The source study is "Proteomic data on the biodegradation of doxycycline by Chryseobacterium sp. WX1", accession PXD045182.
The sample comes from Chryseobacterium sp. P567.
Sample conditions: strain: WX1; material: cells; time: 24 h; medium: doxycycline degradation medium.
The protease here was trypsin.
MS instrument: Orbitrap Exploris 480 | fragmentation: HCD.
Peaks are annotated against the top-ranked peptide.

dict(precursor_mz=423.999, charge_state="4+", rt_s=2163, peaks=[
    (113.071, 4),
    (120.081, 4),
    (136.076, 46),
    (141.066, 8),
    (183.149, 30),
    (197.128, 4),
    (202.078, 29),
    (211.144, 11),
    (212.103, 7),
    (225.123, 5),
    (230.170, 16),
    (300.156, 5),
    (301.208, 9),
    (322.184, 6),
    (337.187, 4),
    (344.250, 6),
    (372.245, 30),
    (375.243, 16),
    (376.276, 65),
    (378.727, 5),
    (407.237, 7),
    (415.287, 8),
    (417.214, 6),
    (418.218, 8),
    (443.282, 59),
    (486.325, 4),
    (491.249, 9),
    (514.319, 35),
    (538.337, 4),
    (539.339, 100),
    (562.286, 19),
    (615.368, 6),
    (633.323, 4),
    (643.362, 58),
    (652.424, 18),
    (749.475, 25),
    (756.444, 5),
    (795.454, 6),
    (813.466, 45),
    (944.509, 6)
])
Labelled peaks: y1 +K[TMT6plex] = 376.276, y2 +Y = 539.339, y3 +L = 652.424, y4 +P = 749.475, y4^2 = 375.243, b1 +[TMT6plex]-A = 301.208, b2 +A = 372.245, b3 +A = 443.282, b4 +A = 514.319, b5 +E = 643.362, b6 +L = 756.444, b7 +G = 813.466, b8 +M = 944.509, b7-H2O = 795.454, a2 = 344.250, a3 = 415.287, a4 = 486.325, a5 = 615.368, int PL-CO = 183.149, int PL = 211.144, int ELG = 300.156, Y immonium = 136.076, intact tag = 230.170
Best match: [TMT6plex]-AAAAELGMPLYK[TMT6plex]
Est. probability: 99%
Next best: nothing close
Modified residues: a TMT 6/10/11-plex tag on the N-terminus and a TMT 6/10/11-plex tag on K12; Formula: C72[13C]8H131N15[15N]2O20S; Monoisotopic mass: 1691.9686 Da; Bond coverage: 11 of 11; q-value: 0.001; From protein: Enolase (eno, A0AAD0YXQ1); Position in protein: 120-131; Precursor neutral mass: 1691.967 Da